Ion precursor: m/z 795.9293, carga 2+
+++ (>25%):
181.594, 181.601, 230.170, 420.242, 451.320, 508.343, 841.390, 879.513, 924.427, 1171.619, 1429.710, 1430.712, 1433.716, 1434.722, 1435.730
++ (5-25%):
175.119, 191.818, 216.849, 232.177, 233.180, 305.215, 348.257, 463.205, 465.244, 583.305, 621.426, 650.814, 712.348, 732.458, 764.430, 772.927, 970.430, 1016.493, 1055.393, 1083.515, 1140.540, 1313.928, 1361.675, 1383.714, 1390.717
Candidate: (+304.21)-DYEET(+27.99)IGK(+304.21), good
Chemical formula: C58[13C]14H113N11[15N]4O24; Matched intensity: 38%; Cleavages seen: 7 of 7; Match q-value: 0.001; From protein: Alpha-aminoadipic semialdehyde dehydrogenase (Aldh7a1, Q9DBF1); Location: 87-94; Protein's organism: Mus musculus; Measured neutral mass: 1589.844 Da
Interpreted peaks:
mz,ion
305.215,tag ion
420.242,b1
451.320,y1
508.343,y2
583.305,b2
621.426,y3
712.348,b3
732.458,y4-H2O
841.390,b4
879.513,y5
970.430,b5
1083.515,b6
1140.540,b7
1171.619,y7

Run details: Taxon: Mus musculus. Sample conditions: material: liver; mixed channels: liver from 8 mouse strains (129S1/SvImJ, A/J, C57BL/6J, CAST/EiJ, NOD/ShiLtJ, NZO/HlLtJ, PWK/PhJ, WSB/EiJ). Proteolysis: trypsin. MS instrument: Orbitrap Eclipse | fragmentation: HCD.